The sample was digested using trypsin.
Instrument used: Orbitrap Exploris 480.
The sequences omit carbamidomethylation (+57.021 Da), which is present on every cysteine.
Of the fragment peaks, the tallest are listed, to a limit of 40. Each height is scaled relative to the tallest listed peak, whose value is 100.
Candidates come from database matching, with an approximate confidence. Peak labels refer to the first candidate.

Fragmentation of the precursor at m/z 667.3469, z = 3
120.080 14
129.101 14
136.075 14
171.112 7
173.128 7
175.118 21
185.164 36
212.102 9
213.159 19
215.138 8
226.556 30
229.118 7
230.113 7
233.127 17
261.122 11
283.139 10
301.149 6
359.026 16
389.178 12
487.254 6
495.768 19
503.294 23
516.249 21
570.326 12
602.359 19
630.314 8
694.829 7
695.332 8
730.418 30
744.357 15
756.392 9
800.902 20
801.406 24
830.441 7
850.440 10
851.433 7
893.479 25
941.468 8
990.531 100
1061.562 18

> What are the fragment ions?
{"y1": 175.118, "b3-H2O": 212.102, "b3": 230.113, "b4-H2O": 283.139, "b4": 301.149, "y8++": 516.249, "y10++": 630.314, "y11++": 694.829, "y11++ isotope": 695.332, "y12++": 744.357, "y13++": 800.902, "y13++ isotope": 801.406, "y14++": 850.440}

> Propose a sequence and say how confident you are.
GATAVLVEIDCRPETVNR, confident

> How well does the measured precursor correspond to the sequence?
The calculated value is m/z 667.3458, and the resulting error is +1.6 ppm.